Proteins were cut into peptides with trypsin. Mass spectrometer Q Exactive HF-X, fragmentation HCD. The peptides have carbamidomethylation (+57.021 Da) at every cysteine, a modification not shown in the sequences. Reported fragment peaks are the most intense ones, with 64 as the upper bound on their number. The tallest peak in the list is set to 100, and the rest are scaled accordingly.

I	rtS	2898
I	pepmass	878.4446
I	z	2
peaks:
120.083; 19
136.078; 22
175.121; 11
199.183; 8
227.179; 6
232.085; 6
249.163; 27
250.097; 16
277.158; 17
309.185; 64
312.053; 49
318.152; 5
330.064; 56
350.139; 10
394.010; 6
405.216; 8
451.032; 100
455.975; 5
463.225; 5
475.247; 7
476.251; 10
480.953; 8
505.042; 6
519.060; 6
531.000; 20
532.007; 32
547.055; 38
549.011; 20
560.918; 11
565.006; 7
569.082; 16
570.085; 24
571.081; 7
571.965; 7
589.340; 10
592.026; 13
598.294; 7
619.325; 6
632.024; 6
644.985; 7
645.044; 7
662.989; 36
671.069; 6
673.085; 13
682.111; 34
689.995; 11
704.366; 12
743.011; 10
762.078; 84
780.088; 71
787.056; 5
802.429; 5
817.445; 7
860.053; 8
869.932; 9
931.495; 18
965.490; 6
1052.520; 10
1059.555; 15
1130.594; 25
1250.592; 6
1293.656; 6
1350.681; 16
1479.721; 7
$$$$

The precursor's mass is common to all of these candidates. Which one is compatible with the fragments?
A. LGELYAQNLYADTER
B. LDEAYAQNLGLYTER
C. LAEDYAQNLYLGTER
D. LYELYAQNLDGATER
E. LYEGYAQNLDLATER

Answer: E
Counting the matched b and y ions gives 2 for A, 3 for B, 3 for C, 6 for D and 15 for E.

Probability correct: 0.99
Peak identities: {"136.078": "Y immonium", "175.121": "y1", "249.163": "a2", "277.158": "b2", "350.139": "int. YEG", "405.216": "y3", "463.225": "b4", "476.251": "y4", "589.340": "y5", "704.366": "y6", "817.445": "y7", "869.932": "prec-17^2", "931.495": "y8", "1052.520": "b9", "1059.555": "y9", "1130.594": "y10", "1293.656": "y11", "1350.681": "y12", "1479.721": "y13"}